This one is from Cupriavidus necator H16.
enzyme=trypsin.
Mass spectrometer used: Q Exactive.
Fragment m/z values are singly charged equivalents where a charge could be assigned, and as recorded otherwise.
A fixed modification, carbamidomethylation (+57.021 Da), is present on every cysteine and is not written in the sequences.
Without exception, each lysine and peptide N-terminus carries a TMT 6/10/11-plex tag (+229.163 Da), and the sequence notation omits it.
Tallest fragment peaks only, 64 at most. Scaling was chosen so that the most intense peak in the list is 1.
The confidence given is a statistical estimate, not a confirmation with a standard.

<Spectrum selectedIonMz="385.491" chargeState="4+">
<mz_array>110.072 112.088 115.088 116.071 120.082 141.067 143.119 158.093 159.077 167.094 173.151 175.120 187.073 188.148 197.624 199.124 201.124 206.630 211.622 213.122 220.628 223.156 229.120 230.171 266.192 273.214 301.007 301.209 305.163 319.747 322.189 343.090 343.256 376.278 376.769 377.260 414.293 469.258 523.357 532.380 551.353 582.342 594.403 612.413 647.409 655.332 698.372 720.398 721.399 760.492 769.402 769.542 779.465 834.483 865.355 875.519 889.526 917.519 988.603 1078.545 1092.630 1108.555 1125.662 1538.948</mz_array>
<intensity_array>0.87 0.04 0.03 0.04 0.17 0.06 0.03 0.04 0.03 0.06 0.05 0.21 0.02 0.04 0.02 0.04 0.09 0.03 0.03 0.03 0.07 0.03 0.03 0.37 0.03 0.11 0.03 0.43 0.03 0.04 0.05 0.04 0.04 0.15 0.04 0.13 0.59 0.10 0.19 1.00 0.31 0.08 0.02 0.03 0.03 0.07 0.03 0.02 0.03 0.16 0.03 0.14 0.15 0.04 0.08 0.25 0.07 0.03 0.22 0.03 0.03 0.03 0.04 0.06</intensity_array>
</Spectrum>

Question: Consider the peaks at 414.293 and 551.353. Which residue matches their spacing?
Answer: With a residue mass of 137.059, histidine (H) matches the gap of 137.060.

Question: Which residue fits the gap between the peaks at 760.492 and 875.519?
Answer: Difference 115.027, in line with aspartate (D) (residue mass 115.027).

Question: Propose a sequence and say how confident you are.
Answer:
1) ALHIDIDKR: high, 99%

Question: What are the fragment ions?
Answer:
| m/z | ion |
|---|---|
| 110.072 | imm. H |
| 112.088 | imm. R-NH3 |
| 158.093 | y1-NH3 |
| 175.120 | y1 |
| 201.124 | internal ID-CO |
| 229.120 | internal ID |
| 230.171 | whole tag |
| 273.214 | a1 |
| 301.209 | b1 |
| 414.293 | b2 |
| 523.357 | a3 |
| 532.380 | y2 |
| 551.353 | b3 |
| 647.409 | y3 |
| 760.492 | y4 |
| 779.465 | b5 |
| 875.519 | y5 |
| 988.603 | y6 |
| 1125.662 | y7 |
| 1538.948 | precursor |

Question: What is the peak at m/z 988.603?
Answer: The annotation at m/z 988.603 is y6, which stands for the last 6 residues (IDIDKR), charge 1+.

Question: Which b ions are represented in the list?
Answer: b1, b2, b3 and b5.